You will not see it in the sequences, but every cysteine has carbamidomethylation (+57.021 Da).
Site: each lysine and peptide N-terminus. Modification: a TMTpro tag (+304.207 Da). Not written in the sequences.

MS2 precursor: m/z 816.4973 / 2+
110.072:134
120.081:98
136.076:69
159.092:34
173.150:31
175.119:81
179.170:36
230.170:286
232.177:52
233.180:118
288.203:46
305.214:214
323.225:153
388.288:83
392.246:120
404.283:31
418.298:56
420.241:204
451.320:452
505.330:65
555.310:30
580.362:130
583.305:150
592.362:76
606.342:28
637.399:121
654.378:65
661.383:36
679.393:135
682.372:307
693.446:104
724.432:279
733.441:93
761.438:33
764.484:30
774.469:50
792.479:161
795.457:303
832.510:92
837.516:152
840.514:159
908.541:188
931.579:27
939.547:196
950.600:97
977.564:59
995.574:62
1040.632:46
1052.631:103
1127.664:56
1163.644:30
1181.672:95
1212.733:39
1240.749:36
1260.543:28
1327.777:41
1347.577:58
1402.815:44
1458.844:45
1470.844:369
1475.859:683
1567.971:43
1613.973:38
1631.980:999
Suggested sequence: SLSSIFLEK - very high, 99%
Mods: only the fixed ones | Molecular formula: C63[13C]14H128N12[15N]4O21 | Calculated monoisotopic mass: 1630.9791 Da | Mass error: +0.6 ppm | Intensity explained: 41% | Bonds covered: 8 of 8 | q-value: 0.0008 | Protein: Plectin isoform X1 (LOC103048428, A0A9F3QTW4) | Position in protein: 1079-1087 | Precursor neutral mass: 1630.980 Da | Peptide ends: one end was not made by the enzyme | Order not shown by the fragments: none
Interpreted peaks: 120.08 is immonium F, 305.21 is whole tag, 392.25 is b1, 451.32 is y1, 505.33 is b2, 580.36 is y2, 592.36 is b3, 661.38 is b4-18, 679.39 is b4, 693.45 is y3, 764.48 is a5, 774.47 is b5-18, 792.48 is b5, 840.51 is y4, 939.55 is b6, 1040.63 is y6, 1052.63 is b7, 1127.66 is y7, 1181.67 is b8, 1240.75 is y8, 1631.98 is parent

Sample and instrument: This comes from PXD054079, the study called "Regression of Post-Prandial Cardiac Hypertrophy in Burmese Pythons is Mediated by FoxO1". Sample origin: Python bivittatus. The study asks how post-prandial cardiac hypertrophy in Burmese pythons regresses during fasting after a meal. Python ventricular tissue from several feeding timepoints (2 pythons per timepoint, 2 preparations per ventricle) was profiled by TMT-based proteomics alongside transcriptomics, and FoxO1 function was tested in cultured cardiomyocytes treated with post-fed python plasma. Sample details: material: heart ventricle tissue; mixed: pooled feeding timepoints (TMT multiplex). The enzyme used for digestion was trypsin. Instrument for these spectra: Q Exactive HF-X. Where isotope peaks gave a fragment's charge, it was converted to its singly charged m/z.